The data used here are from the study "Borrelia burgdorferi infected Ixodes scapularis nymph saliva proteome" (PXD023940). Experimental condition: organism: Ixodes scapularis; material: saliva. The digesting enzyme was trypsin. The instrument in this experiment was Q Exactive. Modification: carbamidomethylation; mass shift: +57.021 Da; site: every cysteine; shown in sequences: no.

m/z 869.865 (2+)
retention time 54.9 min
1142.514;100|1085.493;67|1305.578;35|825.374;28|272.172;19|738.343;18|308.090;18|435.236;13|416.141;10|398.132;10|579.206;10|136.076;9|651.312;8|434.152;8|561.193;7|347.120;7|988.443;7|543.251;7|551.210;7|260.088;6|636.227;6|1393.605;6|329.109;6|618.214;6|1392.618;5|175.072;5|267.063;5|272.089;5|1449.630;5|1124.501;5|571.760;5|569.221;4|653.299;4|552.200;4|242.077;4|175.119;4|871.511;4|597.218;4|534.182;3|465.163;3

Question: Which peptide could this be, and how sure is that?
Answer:
  SSDGSYGPYSSSEYPR (almost certain)

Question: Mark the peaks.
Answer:
136.076	imm(Y)
175.072	b2
175.119	y1
242.077	internal SDG-H2O
260.088	internal SDG
272.089	b3-H2O
272.172	y2
329.109	b4-H2O
347.120	b4
416.141	b5-H2O
434.152	b5
435.236	y3
543.251	y9^2
569.221	a6
571.760	y10^2
579.206	b6-H2O
597.218	b6
636.227	b7-H2O
651.312	y5
653.299	y11^2
738.343	y6
825.374	y7
988.443	y8
1085.493	y9
1124.501	y10-H2O
1142.514	y10
1305.578	y11
1392.618	y12
1449.630	y13

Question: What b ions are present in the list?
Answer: b2, b4, b5 and b6.

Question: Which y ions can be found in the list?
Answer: y1, y2, y3, y5, y6, y7, y8, y9, y10, y11, y12 and y13.